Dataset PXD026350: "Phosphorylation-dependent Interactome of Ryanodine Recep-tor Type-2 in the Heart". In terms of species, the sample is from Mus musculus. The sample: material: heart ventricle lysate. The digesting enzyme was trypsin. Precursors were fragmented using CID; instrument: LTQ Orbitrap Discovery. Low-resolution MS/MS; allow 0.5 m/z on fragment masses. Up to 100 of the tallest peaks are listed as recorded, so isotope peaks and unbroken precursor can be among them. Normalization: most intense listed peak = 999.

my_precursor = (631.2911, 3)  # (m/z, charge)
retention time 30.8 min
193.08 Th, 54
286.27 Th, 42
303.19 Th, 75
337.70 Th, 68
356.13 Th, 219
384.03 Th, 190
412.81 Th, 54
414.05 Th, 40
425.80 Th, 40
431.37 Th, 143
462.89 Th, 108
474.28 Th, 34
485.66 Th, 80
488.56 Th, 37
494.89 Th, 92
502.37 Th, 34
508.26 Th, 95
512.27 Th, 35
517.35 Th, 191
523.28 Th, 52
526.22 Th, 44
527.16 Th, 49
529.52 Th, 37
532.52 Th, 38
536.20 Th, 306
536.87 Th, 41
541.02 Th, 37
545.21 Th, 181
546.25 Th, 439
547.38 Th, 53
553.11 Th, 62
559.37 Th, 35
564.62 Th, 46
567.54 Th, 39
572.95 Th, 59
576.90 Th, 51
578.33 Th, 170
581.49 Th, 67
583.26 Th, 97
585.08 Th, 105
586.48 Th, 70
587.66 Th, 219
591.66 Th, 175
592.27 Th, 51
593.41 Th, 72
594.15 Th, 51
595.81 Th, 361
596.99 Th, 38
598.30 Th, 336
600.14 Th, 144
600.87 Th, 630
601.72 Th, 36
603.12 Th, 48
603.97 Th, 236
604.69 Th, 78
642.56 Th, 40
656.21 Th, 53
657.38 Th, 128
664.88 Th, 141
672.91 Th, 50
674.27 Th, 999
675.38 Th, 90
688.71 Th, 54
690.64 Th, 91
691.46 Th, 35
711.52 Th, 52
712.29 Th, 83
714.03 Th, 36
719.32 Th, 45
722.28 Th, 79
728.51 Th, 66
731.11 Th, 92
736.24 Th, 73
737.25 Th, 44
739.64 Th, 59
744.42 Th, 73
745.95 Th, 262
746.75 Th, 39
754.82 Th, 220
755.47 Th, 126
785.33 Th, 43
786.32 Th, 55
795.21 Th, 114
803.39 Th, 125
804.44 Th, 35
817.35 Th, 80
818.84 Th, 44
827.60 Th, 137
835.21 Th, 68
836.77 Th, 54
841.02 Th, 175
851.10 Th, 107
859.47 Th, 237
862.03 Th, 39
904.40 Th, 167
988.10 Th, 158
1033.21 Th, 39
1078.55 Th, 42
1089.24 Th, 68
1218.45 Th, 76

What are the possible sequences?
(cam)-YYKLSEM(ox)TEQDQQR, probability 85%

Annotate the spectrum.
- y5, 674.27
- b9-H2O²⁺, 600.87
- y4, 546.25
- b8-H2O²⁺, 536.20
- y12-H2O²⁺, 745.95
- b13²⁺, 859.47
- y12²⁺, 754.82
- a2, 356.13
- y8-H2O²⁺, 517.35
- b2, 384.03
- b8²⁺, 545.21
- y7, 904.40
- y3, 431.37
- b10-H2O²⁺, 664.88
- y6, 803.39
- b12²⁺, 795.21
- b7²⁺, 494.89
- b11²⁺, 731.11
- y11²⁺, 690.64
- y5 isotope, 675.38
- b5, 712.29
- b7-H2O²⁺, 485.66
- b9, 1218.45
- y2, 303.19
- a1, 193.08
- y4 isotope, 547.38
- y5-H2O, 656.21
- y8²⁺, 526.22
- y6-H2O, 785.33
- y6 isotope, 804.44
- b3, 512.27

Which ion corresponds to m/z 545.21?
m/z 545.21 is due to b8²⁺, that is, the first 8 residues (YYKLSEMT), charge 2+.